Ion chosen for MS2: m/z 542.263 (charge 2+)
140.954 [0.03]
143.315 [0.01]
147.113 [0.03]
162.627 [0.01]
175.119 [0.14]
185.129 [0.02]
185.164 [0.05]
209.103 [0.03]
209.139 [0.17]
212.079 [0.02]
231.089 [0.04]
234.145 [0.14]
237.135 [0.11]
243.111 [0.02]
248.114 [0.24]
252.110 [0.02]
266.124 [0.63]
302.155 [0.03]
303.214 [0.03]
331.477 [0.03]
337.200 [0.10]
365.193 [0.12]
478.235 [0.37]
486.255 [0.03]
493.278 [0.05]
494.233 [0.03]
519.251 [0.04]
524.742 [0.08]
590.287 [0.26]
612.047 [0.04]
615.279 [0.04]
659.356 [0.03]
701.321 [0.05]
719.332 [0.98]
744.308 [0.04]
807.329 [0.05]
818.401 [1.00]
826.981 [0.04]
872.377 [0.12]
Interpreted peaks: y1 +R = 175.119, y4 +NTE = 519.251, y5 +A = 590.287, y6 +E = 719.332, y7 +V = 818.401, y8(2+) +H = 478.235, b3 +GAH = 266.124, b4 +V = 365.193, b5 +E = 494.233, y6-18 = 701.321, b3-18 = 248.114, a4 = 337.200, internal AH = 209.103, internal HV-28 = 209.139, internal HV = 237.135
Assignment: GAHVEANTER
Est. probability: 99%
PTMs: none
Chemical formula: C43H70N16O17
Matched intensity: 81%
Backbone bonds with an ion: 6 of 9
Neutral mass: 1082.511 Da
Residues whose order the peaks leave open: G1-A2, N7-E9

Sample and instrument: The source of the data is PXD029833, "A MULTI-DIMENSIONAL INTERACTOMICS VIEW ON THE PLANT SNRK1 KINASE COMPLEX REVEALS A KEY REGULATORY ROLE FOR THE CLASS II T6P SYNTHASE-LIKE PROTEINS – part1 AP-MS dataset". Source organism: Arabidopsis thaliana. The protease here was trypsin.